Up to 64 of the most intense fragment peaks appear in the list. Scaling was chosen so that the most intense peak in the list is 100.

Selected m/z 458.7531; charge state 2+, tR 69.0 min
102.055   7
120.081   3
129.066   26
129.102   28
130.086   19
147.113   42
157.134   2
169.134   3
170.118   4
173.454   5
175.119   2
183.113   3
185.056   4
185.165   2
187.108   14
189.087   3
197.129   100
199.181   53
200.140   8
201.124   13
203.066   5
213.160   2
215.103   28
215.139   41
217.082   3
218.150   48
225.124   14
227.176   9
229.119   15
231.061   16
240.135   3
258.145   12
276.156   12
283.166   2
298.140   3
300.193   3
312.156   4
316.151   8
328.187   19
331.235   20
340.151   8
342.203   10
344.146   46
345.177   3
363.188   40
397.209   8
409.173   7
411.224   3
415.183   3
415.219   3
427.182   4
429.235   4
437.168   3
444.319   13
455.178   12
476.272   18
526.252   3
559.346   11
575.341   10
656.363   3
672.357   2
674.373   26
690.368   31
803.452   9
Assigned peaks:
147.113	y1 +K
218.150	y2 +A
331.235	y3 +L
444.319	y4 +L
559.346	y5 +D
674.373	y6 +D
129.102	y1-H2O
130.086	y1-NH3
200.140	y2-H2O
201.124	y2-NH3
656.363	y6-H2O
225.124	b2-H2O
340.151	b3-H2O
455.178	b4-H2O
102.055	a1
215.139	a2
344.146	IDD internal
Leading candidate: EIDDLLAK
Estimated probability: 99%
Mods: none; Formula: C40H69N9O15; Intensity explained: 40%; Cleavages seen: 6 of 7; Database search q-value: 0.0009; Source protein: Ribosome-recycling factor (frr, Q8R5Z9); Position in protein: 175-182; Order taken from the database: E1-I2
Further peaks fit a co-eluting peptide: IIDVLSEK [z=2] - b2 227.176, y2 276.156, b3 342.203, y3 363.188, y4 476.272, y5 575.341, y6 690.368, y7 803.452

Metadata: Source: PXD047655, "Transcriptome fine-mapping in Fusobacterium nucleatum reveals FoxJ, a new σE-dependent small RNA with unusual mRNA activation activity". Sampled organism(s): Fusobacterium nucleatum subsp. nucleatum ATCC 23726. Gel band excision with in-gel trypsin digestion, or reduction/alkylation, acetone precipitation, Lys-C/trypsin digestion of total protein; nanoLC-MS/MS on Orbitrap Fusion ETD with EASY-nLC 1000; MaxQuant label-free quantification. Conditions of this sample: strain: ATCC 23726; material: cells; genome: NZ_CP028109.1. enzyme=trypsin. The peptide ions were fragmented by HCD; the mass spectrometer was Orbitrap Fusion.